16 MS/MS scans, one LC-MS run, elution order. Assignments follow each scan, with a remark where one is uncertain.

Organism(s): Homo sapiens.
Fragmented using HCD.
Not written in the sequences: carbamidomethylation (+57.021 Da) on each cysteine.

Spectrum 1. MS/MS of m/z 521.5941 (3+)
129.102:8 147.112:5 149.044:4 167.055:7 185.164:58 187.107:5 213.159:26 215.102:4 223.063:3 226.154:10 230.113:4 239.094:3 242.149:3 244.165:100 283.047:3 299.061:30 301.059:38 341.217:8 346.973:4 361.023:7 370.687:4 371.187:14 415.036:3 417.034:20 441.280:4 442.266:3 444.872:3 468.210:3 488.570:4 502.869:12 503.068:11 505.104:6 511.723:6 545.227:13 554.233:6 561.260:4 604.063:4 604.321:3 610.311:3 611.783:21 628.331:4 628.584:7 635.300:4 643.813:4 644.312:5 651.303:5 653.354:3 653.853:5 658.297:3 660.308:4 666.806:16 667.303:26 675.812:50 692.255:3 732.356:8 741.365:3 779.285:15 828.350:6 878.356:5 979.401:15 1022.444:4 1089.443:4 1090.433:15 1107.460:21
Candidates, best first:
* VIQTVSAM(ox)DKDDPK | 99%
Mods: oxidation on M8
Mass error: -3.4 ppm
Share of listed intensity explained: 55%
Protein: Cadherin-8 (CDH8, P55286)
Position in protein: 513-526
Species: Homo sapiens
Precursor neutral mass: 1561.760 Da
Peaks accounted for: 244.165 = y2; 185.164 = a2; 675.812 = y12++; 213.159 = b2; 667.303 = y12-NH3++; 611.783 = y11++; 666.806 = y12-H2O++; 226.154 = y2-H2O; 341.217 = b3; 732.356 = y13++; 129.102 = y1-H2O; 511.723 = y9++; 644.312 = y12-CH4SO++ M+1; 187.107 = int VS; 651.303 = b12-H2O++; 147.112 = y1; 488.570 = y13+++; 561.260 = y10++; 643.813 = y12-CH4SO++; 1022.444 = y9; 660.308 = b12++; 230.113 = int QT; 442.266 = b4; 242.149 = int IQ; 468.210 = y8++

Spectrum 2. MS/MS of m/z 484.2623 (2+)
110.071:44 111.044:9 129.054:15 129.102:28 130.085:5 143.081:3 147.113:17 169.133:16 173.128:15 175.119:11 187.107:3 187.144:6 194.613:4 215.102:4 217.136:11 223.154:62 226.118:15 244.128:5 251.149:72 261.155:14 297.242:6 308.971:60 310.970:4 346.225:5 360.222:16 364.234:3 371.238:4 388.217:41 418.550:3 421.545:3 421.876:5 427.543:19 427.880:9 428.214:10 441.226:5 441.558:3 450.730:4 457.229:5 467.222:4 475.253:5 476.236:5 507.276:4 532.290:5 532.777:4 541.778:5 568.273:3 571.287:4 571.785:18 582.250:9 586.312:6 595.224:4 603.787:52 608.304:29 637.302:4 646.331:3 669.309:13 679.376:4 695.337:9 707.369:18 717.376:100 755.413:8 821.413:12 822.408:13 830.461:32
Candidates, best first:
* HILEDVNK | 99%
Mods: none
Mass error: -3.5 ppm
Share of listed intensity explained: 52%
Precursor neutral mass: 966.510 Da
Peaks accounted for: 717.376 = y6; 251.149 = b2; 223.154 = a2; 110.071 = imm H; 830.461 = y7; 608.304 = b5; 129.102 = y1-H2O; 707.369 = b6; 147.113 = y1; 360.222 = y3; 261.155 = y2; 821.413 = b7; 475.253 = y4; 244.128 = y2-NH3; 346.225 = b3-H2O; 457.229 = int LEDV; 130.085 = y1-NH3; 215.102 = int DV; 679.376 = a6; 187.107 = int DV-CO; 364.234 = b3

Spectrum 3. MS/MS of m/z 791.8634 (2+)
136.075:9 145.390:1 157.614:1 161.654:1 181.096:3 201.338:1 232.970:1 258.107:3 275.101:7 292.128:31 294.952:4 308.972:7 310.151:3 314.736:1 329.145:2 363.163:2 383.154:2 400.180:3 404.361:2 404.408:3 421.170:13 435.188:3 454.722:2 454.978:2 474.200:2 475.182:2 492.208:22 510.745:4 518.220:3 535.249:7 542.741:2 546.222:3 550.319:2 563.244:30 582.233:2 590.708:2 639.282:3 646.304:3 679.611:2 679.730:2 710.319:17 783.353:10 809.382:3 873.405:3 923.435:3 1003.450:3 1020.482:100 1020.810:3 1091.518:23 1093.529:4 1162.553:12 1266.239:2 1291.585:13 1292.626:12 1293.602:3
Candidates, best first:
* YQEAAPNVANNTGPH | 99%
Mods: none
Mass error: -3.1 ppm
Share of listed intensity explained: 78%
Protein: Catenin delta-1 (CTNND1, O60716)
Position in protein: 600-614
Species: Homo sapiens
Precursor neutral mass: 1581.712 Da
Peaks accounted for: 1020.482 = y10; 292.128 = b2; 563.244 = b5; 1091.518 = y11; 492.208 = b4; 710.319 = y7; 421.170 = b3; 1162.553 = y12; 783.353 = p-NH3++; 136.075 = imm Y; 535.249 = a5; 275.101 = b2-NH3; 510.745 = y10++; 258.107 = int QE; 400.180 = int QEAA; 639.282 = y6; 809.382 = y8; 546.222 = b5-NH3; 646.304 = y13++; 873.405 = b8; 310.151 = y3; 923.435 = y9; 1003.450 = y10-NH3; 475.182 = b4-NH3; 474.200 = b4-H2O; 329.145 = int QEA

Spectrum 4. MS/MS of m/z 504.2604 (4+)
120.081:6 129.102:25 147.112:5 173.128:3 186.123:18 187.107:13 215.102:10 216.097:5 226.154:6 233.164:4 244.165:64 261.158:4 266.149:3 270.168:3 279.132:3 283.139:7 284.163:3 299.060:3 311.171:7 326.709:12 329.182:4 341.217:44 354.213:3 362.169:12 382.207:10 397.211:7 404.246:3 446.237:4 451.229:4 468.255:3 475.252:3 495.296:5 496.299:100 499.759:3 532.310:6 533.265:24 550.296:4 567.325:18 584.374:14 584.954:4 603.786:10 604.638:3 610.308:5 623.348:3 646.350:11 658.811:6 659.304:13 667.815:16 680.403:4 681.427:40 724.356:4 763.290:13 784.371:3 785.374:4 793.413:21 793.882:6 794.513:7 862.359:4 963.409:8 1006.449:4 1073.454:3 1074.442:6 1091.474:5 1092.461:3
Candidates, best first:
* GKPGQVIQTVSAMDKDDPK | 90%
Mods: none
Mass error: -3.8 ppm
Share of listed intensity explained: 43%
Protein: Cadherin-8 (CDH8, P55286)
Position in protein: 508-526
Species: Homo sapiens
Precursor neutral mass: 2013.012 Da
Peaks accounted for: 244.165 = y2; 341.217 = int QVI; 129.102 = y1-H2O; 567.325 = b6; 186.123 = b2; 667.815 = y12++; 659.304 = y12-NH3++; 382.207 = int PGQV; 603.786 = y11++; 311.171 = int QTV-H2O; 283.139 = int PGQ; 658.811 = y12-H2O++; 226.154 = y2-H2O; 147.112 = y1; 610.308 = y17+++; 329.182 = int QTV; 724.356 = y13++; 550.296 = b6-NH3; 1006.449 = y9; 680.403 = b7; 451.229 = b5-NH3; 284.163 = b6++; 468.255 = b5; 499.759 = p-H2O++++; 266.149 = b3-NH3; 623.348 = int PGQVIQ

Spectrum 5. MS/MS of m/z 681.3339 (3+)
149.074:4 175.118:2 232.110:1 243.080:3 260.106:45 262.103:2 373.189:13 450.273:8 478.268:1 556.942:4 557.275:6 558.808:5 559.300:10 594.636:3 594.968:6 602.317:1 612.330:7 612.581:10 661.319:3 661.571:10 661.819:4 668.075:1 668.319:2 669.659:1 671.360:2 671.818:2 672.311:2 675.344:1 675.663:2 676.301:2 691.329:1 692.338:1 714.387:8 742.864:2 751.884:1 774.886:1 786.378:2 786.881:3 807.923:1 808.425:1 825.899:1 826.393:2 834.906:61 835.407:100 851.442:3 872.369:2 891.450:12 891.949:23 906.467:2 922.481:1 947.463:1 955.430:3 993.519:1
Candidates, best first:
* MQIPSTQFDAAHPTNVQR isolated at M+1 | 90%
Mods: none
Share of listed intensity explained: 75%
Protein: Catenin beta-1 (CTNNB1, P35222)
Position in protein: 107-124
Species: Homo sapiens
Precursor neutral mass: 2040.980 Da (M+1 peak)
Peaks accounted for: 835.407 = y15++ M+1; 834.906 = y15++; 260.106 = b2; 891.949 = y16++ M+1; 373.189 = b3; 891.450 = y16++; 714.387 = y6; 557.275 = b5; 594.968 = y16+++ M+1; 556.942 = y15+++; 243.080 = b2-NH3; 594.636 = y16+++; 851.442 = y7; 786.378 = b7; 826.393 = y15-NH3++; 742.864 = y13++; 175.118 = y1; 825.899 = y15-H2O++; 692.338 = y12++; 232.110 = a2; 993.519 = y9; 922.481 = y8

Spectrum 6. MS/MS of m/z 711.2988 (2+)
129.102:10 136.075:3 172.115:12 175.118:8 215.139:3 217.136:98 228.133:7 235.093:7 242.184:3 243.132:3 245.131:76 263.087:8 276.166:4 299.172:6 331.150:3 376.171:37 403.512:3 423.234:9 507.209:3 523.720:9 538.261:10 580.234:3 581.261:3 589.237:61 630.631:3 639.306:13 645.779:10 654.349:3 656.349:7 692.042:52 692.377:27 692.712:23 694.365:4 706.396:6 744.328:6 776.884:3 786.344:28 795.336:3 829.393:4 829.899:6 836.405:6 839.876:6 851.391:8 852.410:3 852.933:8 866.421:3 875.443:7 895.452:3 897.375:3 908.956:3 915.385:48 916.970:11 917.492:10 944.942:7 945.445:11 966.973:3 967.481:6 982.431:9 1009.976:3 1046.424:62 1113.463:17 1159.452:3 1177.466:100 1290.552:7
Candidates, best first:
* MIMMEM(ox)TDFTR | 99%
Mods: oxidation on M6
Mass error: -2.0 ppm
Share of listed intensity explained: 69%
Precursor neutral mass: 1420.583 Da
Peaks accounted for: 1177.466 = y9; 217.136 = a2; 245.131 = b2; 1046.424 = y8; 589.237 = y9++; 915.385 = y7; 376.171 = b3; 786.344 = y6; 1113.463 = y9-CH4SO; 639.306 = y5; 538.261 = y4; 645.779 = y10++; 523.720 = y8++; 423.234 = y3; 982.431 = y8-CH4SO; 851.391 = y7-CH4SO; 175.118 = y1; 263.087 = int MM; 235.093 = int MM-CO; 1290.552 = y10; 276.166 = y2; 1159.452 = y9-H2O; 580.234 = y9-H2O++; 897.375 = y7-H2O; 507.209 = b4

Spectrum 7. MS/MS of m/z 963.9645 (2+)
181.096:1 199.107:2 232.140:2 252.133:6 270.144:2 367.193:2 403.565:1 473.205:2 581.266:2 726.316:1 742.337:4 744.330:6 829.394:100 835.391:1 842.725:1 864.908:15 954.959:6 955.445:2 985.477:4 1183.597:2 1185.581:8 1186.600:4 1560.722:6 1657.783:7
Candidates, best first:
* PTAPPYDSIQIYGYEGR | 99%
Mods: none
Mass error: -0.8 ppm
Share of listed intensity explained: 96%
Precursor neutral mass: 1925.914 Da
Peaks accounted for: 829.394 = y14++; 864.908 = y15++; 1185.581 = y10; 1657.783 = y14; 744.330 = y6; 1560.722 = y13; 252.133 = b3-H2O; 954.959 = p-H2O++; 742.337 = b7; 985.477 = y8; 270.144 = b3; 581.266 = y5; 955.445 = p-NH3++; 232.140 = y2; 473.205 = int PPYD; 199.107 = b2; 1183.597 = b11; 367.193 = b4; 726.316 = y6-H2O; 181.096 = b2-H2O

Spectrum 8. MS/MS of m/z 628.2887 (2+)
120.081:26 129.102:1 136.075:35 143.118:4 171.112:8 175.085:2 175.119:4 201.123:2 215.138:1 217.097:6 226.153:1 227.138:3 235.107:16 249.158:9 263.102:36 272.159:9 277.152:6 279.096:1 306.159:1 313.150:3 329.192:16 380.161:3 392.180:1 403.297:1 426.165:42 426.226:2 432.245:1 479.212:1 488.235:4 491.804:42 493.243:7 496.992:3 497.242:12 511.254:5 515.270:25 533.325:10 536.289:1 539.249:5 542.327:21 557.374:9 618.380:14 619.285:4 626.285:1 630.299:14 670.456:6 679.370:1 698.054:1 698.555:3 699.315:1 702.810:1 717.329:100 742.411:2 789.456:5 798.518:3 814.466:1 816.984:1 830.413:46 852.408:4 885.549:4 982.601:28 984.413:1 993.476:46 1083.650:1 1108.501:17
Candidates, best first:
* FDYLSDWGPR | 99%
Mods: none
Mass error: -3.3 ppm
Share of listed intensity explained: 69%
Protein: Cadherin-8 (CDH8, P55286)
Position in protein: 773-782
Species: Homo sapiens
Precursor neutral mass: 1254.563 Da
Peaks accounted for: 717.329 = y6; 830.413 = y7; 993.476 = y8; 426.165 = b3; 263.102 = b2; 136.075 = imm Y; 120.081 = imm F; 515.270 = y4; 1108.501 = y9; 329.192 = y3; 235.107 = a2; 630.299 = y5; 497.242 = y8++; 249.158 = int YL-CO; 277.152 = int YL; 511.254 = a4; 539.249 = b4; 488.235 = y8-H2O++; 175.119 = y1; 619.285 = p-H2O++; 201.123 = int LS; 392.180 = int DYL; 279.096 = int DY; 626.285 = b5; 984.413 = b8; 479.212 = int DYLS; 699.315 = y6-H2O

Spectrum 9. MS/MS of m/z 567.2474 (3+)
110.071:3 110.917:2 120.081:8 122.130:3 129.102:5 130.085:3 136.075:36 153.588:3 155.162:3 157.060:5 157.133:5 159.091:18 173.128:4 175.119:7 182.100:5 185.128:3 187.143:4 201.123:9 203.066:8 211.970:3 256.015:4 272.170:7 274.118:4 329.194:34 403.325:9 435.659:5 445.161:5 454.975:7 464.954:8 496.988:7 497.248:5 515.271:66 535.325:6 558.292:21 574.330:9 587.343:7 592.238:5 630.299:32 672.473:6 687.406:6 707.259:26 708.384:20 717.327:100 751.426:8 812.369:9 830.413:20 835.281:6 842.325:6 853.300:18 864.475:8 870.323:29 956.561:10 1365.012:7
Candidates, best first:
* SDQNFDYLSDWGPR | 99%
Mods: none
Mass error: -4.1 ppm
Share of listed intensity explained: 68%
Protein: Cadherin-8 (CDH8, P55286)
Position in protein: 769-782
Species: Homo sapiens
Precursor neutral mass: 1698.720 Da
Peaks accounted for: 717.327 = y6; 515.271 = y4; 136.075 = imm Y; 329.194 = y3; 630.299 = y5; 870.323 = b7; 707.259 = b6; 830.413 = y7; 159.091 = imm W; 853.300 = b7-NH3; 201.123 = int LS; 120.081 = imm F; 203.066 = b2; 175.119 = y1; 272.170 = y2; 842.325 = a7; 592.238 = b5; 445.161 = b4; 497.248 = y8++; 173.128 = int LS-CO

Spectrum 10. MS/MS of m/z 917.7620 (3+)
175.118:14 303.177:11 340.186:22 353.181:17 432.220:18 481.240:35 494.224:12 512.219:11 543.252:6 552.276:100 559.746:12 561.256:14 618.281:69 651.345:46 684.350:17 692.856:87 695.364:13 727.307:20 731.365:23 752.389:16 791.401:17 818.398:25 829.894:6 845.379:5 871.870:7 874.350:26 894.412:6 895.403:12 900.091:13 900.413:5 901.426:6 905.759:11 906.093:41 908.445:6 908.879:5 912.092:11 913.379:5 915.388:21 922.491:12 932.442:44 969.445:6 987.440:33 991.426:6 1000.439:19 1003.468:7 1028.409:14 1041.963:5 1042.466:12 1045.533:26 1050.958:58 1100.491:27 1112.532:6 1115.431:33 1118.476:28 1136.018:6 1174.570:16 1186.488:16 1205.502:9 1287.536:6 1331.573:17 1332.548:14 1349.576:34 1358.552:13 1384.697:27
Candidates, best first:
* (pyro)-QLQQAVTGISNAAQATASDDASQHQGGGG | 90%
Mods: cyclisation to pyroglutamate on the N-terminus
Mass error: +5.4 ppm
Share of listed intensity explained: 42%
Protein: Catenin alpha-1 (CTNNA1, P35221)
Position in protein: 247-275
Species: Homo sapiens
Precursor neutral mass: 2750.264 Da
Peaks accounted for: 552.276 = b5; 1050.958 = y23++; 651.345 = b6; 481.240 = b4; 1115.431 = y12; 1100.491 = y24++; 915.388 = y20++; 727.307 = y8; 1000.439 = y22++; 791.401 = b8-H2O; 353.181 = b3; 1186.488 = y13; 752.389 = b7; 1028.409 = y11; 1358.552 = y15; 922.491 = b9; 1042.466 = y23-NH3++; 912.092 = p-NH3+++; 512.219 = y6; 871.870 = y19++; 991.426 = y22-H2O++; 1287.536 = y14; 1136.018 = y25++; 1041.963 = y23-H2O++; 913.379 = y10

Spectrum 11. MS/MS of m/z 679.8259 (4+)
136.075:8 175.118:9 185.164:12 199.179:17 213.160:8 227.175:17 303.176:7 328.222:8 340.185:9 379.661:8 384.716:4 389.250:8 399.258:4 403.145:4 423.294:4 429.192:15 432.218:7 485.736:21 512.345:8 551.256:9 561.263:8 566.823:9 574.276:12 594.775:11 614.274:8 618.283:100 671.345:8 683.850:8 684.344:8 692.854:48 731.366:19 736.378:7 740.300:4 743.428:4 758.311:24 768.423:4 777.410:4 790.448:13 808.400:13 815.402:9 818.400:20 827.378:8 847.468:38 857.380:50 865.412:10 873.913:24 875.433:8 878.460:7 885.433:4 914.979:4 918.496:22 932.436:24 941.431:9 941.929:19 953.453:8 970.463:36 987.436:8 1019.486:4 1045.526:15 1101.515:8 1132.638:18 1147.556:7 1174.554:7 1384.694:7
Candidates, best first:
* APMN(deam)QSQVLMSGSPLELNSLGEEQR | 45%
* APMNQ(deam)SQVLMSGSPLELNSLGEEQR | 30%
* APMNQSQ(deam)VLMSGSPLELNSLGEEQR | 20%
Protein: Cadherin-8 (CDH8, P55286)
Position in protein: 30-54
Species: Homo sapiens
Precursor neutral mass: 2715.274 Da
Peaks accounted for, taking the likeliest candidate: 618.283 = y5; 857.380 = b8; 692.854 = y12++; 970.463 = b9; 932.436 = y8; 873.913 = y16++; 758.311 = b7; 818.400 = y7; 731.366 = y6; 1045.526 = y9; 808.400 = y15++; 185.164 = int VL-CO; 865.412 = y16-NH3++; 175.118 = y1; 340.185 = int PLE; 1101.515 = b10; 213.160 = int VL; 561.263 = y4; 684.344 = y12-NH3++; 683.850 = y12-H2O++; 736.378 = y13++; 432.218 = y3; 1174.554 = y10; 1384.694 = y12; 303.176 = y2; 740.300 = b7-H2O

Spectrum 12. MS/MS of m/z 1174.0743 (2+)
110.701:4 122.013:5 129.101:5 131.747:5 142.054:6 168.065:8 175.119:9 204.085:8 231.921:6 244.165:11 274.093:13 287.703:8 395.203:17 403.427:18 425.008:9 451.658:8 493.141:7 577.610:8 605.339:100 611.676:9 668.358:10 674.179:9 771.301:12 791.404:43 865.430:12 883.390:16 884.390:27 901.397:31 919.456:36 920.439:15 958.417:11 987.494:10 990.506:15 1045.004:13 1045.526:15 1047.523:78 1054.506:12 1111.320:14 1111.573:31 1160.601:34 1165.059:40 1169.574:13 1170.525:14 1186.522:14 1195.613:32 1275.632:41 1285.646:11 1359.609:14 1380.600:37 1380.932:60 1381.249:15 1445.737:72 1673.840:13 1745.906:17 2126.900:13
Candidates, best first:
* AWNETADLGLDIGAQGEPLGYR isolated at M+1 | 90%
Mods: none
Share of listed intensity explained: 56%
Protein: Catenin beta-1 (CTNNB1, P35222)
Position in protein: 689-710
Species: Homo sapiens
Precursor neutral mass: 2346.134 Da (M+1 peak)
Peaks accounted for: 605.339 = y5; 1047.523 = y10; 1445.737 = y14; 791.404 = y7; 1275.632 = y12; 1165.059 = p-NH3++; 919.456 = y8; 1160.601 = y11; 901.397 = b8; 884.390 = b8-NH3; 395.203 = y3; 883.390 = b8-H2O; 990.506 = y9; 1186.522 = b11; 1045.004 = y20++; 1673.840 = y16; 771.301 = b7-NH3; 958.417 = b9; 175.119 = y1

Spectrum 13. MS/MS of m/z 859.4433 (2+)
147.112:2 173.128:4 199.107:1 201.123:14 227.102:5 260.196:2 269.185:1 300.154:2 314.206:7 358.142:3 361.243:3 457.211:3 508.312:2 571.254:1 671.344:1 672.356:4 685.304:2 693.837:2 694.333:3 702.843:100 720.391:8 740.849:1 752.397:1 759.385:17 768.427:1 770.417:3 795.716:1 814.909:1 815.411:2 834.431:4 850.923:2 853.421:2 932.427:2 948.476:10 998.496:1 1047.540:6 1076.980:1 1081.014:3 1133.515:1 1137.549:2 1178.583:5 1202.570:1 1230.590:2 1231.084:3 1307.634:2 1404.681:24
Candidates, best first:
* SLLPEMVNNPN(deam)FTIK | 99%
Mods: deamidation on N11
Mass error: -2.1 ppm
Share of listed intensity explained: 88%
Protein: Cadherin-8 (CDH8, P55286)
Position in protein: 534-548
Species: Homo sapiens
Precursor neutral mass: 1716.872 Da
Peaks accounted for: 702.843 = y12++; 1404.681 = y12; 759.385 = y13++; 201.123 = b2; 948.476 = y8; 720.391 = y6; 314.206 = b3; 1047.540 = y9; 227.102 = int PE; 1178.583 = y10; 173.128 = a2; 834.431 = y7; 358.142 = int PEM; 361.243 = y3; 694.333 = y12-NH3++; 770.417 = b7; 457.211 = int PEMV; 693.837 = y12-H2O++; 147.112 = y1; 1307.634 = y11; 508.312 = y4; 260.196 = y2; 850.923 = p-NH3++; 998.496 = b9; 571.254 = int PEMVN; 671.344 = b6; 199.107 = int PE-CO; 752.397 = b7-H2O

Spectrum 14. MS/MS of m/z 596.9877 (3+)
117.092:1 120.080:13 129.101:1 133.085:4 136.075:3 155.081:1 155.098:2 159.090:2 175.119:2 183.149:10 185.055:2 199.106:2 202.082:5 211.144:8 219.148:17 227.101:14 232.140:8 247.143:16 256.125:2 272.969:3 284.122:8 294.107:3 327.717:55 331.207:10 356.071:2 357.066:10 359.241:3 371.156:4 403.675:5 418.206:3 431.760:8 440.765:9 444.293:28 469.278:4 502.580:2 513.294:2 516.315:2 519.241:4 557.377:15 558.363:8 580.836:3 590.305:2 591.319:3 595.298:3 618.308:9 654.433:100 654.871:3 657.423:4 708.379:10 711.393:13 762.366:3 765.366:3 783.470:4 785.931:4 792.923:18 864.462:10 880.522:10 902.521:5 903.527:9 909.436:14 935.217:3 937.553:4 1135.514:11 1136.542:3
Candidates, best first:
* FVLEEFSGPEPILVGR | 99%
Mods: none
Mass error: -2.5 ppm
Share of listed intensity explained: 71%
Protein: Cadherin-8 (CDH8, P55286)
Position in protein: 69-84
Species: Homo sapiens
Precursor neutral mass: 1787.941 Da
Peaks accounted for: 654.433 = y6; 327.717 = y6++; 444.293 = y4; 219.148 = a2; 247.143 = b2; 557.377 = y5; 227.101 = int PE; 909.436 = b8; 120.080 = imm F; 1135.514 = b10; 183.149 = int PI-CO; 880.522 = y8; 331.207 = y3; 618.308 = b5; 440.765 = y8++; 232.140 = y2; 211.144 = int PI; 431.760 = y8-H2O++; 284.122 = int GPE; 937.553 = y9; 783.470 = y7; 519.241 = int LEEF; 469.278 = y9++; 371.156 = int SGPE; 591.319 = p-NH3+++; 199.106 = int PE-CO; 175.119 = y1; 155.081 = int GP

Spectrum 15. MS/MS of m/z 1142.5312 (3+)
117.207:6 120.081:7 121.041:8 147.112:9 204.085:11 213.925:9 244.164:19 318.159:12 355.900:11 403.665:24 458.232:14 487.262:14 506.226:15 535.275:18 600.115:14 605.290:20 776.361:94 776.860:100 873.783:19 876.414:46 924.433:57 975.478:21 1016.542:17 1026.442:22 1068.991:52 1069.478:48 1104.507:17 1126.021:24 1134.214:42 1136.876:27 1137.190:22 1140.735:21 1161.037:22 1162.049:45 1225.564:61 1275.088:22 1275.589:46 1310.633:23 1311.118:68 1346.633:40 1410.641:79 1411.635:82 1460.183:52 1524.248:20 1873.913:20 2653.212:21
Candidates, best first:
* FTEQVEAAVEALSSDPAQPM(ox)DENEFIDASRL | 90%
Mods: oxidation on M20
Mass error: +2.9 ppm
Share of listed intensity explained: 35%
Protein: Catenin alpha-1 (CTNNA1, P35221)
Position in protein: 587-617
Species: Homo sapiens
Precursor neutral mass: 3424.572 Da
Peaks accounted for: 776.860 = y13++; 1311.118 = y24++; 1069.478 = y19++; 876.414 = b8; 1275.589 = y23++; 1346.633 = y25++; 1136.876 = p-NH3+++; 1126.021 = y20++; 975.478 = b9; 605.290 = b5; 1873.913 = b18; 1104.507 = b10; 506.226 = b4; 120.081 = imm F

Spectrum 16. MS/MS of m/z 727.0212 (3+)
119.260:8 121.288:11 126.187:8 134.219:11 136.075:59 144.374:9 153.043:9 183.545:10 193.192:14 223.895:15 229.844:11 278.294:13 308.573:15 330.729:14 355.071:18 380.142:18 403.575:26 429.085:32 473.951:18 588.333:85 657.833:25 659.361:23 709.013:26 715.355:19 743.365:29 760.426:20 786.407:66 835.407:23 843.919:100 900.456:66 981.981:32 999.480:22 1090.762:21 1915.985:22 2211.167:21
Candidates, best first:
* Q(deam)SYLDSGIHSGATTTAPSLSGK | 85%
* something else | 15%
Mods: deamidation on Q1
Mass error: -1.0 ppm
Share of listed intensity explained: 56%
Protein: Catenin beta-1 (CTNNB1, P35222)
Position in protein: 28-49
Species: Homo sapiens
Precursor neutral mass: 2178.042 Da
Peaks accounted for: 843.919 = y18++; 588.333 = y6; 900.456 = y19++; 786.407 = y17++; 136.075 = imm Y; 981.981 = y20++; 657.833 = y14++; 835.407 = y18-NH3++; 659.361 = y7; 760.426 = y8; 380.142 = b3